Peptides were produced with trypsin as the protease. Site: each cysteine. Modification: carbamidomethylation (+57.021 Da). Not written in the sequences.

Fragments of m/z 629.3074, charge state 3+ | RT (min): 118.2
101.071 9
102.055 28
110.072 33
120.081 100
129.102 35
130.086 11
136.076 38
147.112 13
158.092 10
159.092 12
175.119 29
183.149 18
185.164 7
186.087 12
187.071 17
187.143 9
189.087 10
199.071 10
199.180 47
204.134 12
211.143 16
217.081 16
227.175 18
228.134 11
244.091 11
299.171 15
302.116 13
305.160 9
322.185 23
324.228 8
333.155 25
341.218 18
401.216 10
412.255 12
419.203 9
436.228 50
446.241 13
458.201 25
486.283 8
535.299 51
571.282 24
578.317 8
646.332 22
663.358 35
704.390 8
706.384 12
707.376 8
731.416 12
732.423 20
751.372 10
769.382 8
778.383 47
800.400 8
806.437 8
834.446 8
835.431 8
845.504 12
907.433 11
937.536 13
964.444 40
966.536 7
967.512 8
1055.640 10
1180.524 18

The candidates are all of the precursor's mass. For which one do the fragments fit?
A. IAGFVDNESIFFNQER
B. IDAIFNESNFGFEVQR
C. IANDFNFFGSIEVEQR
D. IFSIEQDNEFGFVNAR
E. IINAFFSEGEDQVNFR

The peptide is IINAFFSEGEDQVNFR (E). Matched b and y fragment ions: 1 for A, 1 for B, 2 for C, 2 for D and 13 for E.

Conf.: very high, 99%
Labelled peaks:
Imm-Q: 101.071
Imm-E: 102.055
Imm-F: 120.081
y1-NH3: 158.092
y1: 175.119
int NA: 186.087
int EG: 187.071
int SE-CO: 189.087
int SE-H2O: 199.071
a2: 199.180
int SE: 217.081
b2: 227.175
int IN: 228.134
int DQ: 244.091
int INA: 299.171
y2-NH3: 305.160
y2: 322.185
int NAF: 333.155
b3: 341.218
b4: 412.255
y3-NH3: 419.203
y3: 436.228
int INAF: 446.241
y4: 535.299
y5-NH3: 646.332
y5: 663.358
b6: 706.384
y6: 778.383
y7: 907.433
y8: 964.444
y10: 1180.524